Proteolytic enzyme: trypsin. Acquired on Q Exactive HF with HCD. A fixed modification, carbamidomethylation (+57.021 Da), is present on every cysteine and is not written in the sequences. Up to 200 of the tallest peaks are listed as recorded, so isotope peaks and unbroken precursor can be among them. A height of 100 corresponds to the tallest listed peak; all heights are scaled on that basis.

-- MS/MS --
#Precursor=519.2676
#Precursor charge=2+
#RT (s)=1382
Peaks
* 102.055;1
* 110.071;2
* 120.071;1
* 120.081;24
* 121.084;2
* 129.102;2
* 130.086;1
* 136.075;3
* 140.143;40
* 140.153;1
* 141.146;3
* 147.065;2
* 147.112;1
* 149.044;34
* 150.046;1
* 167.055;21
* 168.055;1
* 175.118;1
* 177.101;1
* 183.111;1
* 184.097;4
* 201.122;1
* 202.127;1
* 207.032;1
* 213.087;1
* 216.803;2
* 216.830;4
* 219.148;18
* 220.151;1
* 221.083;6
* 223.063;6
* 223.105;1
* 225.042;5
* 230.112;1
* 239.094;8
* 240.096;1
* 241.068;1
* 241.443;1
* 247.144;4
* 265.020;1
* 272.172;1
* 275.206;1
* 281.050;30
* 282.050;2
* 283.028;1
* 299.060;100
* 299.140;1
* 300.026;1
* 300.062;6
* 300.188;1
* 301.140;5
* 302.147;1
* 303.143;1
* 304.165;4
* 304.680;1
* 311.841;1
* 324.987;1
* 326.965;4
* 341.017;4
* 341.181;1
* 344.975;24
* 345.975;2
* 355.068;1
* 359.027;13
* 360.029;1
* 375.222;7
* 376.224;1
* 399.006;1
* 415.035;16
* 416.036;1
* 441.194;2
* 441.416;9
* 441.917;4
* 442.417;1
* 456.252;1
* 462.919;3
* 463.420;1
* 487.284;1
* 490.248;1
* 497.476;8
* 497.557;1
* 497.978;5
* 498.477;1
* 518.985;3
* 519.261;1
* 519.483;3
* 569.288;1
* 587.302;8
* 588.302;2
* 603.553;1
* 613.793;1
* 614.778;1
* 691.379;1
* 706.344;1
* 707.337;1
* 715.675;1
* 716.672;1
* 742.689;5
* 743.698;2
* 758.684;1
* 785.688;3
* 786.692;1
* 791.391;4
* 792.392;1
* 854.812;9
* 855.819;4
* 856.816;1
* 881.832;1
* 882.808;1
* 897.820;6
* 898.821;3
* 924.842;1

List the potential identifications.
FVGFPDK[+100.0160]K
How sure: 0.99

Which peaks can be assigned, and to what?
120.081 (F immonium) | 121.084 (F immonium iso1) | 129.102 (y1-H2O) | 130.086 (y1-NH3) | 147.112 (y1) | 219.148 (a2) | 220.151 (a2 iso1) | 247.144 (b2) | 304.165 (b3) | 375.222 (y2) | 376.224 (y2 iso1) | 490.248 (y3) | 569.288 (y4-H2O) | 587.302 (y4) | 588.302 (y4 iso1) | 791.391 (y6) | 792.392 (y6 iso1)

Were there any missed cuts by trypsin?
There are none.

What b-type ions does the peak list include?
b2 and b3.

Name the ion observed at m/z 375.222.
The peak at m/z 375.222 comes from y2, that is, the last 2 residues (KK), charge 1+.

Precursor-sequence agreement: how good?
The error is -2.2 ppm relative to the theoretical m/z of 519.2687.